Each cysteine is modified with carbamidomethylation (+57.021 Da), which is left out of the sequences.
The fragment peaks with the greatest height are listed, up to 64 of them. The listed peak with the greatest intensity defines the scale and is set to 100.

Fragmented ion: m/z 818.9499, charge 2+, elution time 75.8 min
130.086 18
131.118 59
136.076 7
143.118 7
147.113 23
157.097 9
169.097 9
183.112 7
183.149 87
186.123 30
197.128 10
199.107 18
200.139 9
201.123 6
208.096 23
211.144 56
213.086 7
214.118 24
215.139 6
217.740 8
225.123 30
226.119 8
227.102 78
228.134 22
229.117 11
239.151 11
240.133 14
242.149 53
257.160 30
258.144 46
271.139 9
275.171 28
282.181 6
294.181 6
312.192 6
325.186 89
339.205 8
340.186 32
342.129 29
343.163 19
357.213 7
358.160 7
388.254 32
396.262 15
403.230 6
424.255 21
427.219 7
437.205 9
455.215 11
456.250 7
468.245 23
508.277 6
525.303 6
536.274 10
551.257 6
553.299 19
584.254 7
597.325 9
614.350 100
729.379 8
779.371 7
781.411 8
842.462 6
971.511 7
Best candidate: LQPLNVEIDPEIQK at M+1 (prob. 0.90)
Mods: none; Theoretical neutral mass: 1634.8879 Da; Protein: Keratin, type II cytoskeletal 1 (KRT1, P04264); Protein's organism: Homo sapiens; Order taken from the database: L1-Q2, L4-V6, P10-E11
Explained peaks:
m/z 130.09: y1-NH3
m/z 147.11: y1
m/z 225.12: b2-NH3
m/z 242.15: b2
m/z 257.16: y2-H2O
m/z 258.14: y2-NH3
m/z 275.17: y2
m/z 325.19: int(PLN)
m/z 339.21: b3
m/z 340.19: int(PEI)
m/z 342.13: int(DPE)
m/z 343.16: int(NVE)
m/z 358.16: int(EID)
m/z 388.25: y3
m/z 424.26: int(PLNV)
m/z 455.22: int(EIDP)
m/z 468.25: int(PEIQ)
m/z 553.30: int(PLNVE)
m/z 597.33: y5-NH3
m/z 614.35: y5
m/z 729.38: y6
m/z 842.46: y7
m/z 971.51: y8

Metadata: Organism of origin: Homo sapiens. Sample conditions: material: aqueous humor; method: label-free shotgun LC-MS/MS, Q Exactive. Fragmentation: HCD.